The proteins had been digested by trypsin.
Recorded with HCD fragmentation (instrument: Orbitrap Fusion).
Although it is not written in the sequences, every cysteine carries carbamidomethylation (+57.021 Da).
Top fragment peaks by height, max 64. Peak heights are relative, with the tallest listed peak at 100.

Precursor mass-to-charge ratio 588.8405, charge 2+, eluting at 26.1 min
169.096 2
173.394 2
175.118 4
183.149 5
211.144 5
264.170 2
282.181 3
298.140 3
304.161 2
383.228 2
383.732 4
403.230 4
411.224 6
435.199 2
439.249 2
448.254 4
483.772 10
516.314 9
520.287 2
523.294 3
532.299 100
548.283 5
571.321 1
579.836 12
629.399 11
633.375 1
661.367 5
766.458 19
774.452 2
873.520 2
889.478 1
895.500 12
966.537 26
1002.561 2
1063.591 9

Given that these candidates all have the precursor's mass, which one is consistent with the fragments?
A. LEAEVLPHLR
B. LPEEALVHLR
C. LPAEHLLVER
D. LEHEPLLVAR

C (LPAEHLLVER). Matched b and y ions per candidate: 5 for A, 8 for B, 21 for C and 4 for D.

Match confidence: secure, 99%
What each peak is: 175.118 -> y1, 304.161 -> y2, 403.230 -> y3, 516.314 -> y4, 629.399 -> y5, 766.458 -> y6, 383.732 -> y6(2+), 895.500 -> y7, 448.254 -> y7(2+), 966.537 -> y8, 483.772 -> y8(2+), 1063.591 -> y9, 532.299 -> y9(2+), 211.144 -> b2, 282.181 -> b3, 411.224 -> b4, 548.283 -> b5, 661.367 -> b6, 774.452 -> b7, 873.520 -> b8, 1002.561 -> b9, 439.249 -> y7-18(2+), 523.294 -> y9-18(2+), 264.170 -> b3-18, 183.149 -> a2, 383.228 -> a4, 520.287 -> a5, 633.375 -> a6, 579.836 -> parent-18(2+), 169.096 -> internal PA, 298.140 -> internal PAE, 435.199 -> internal PAEH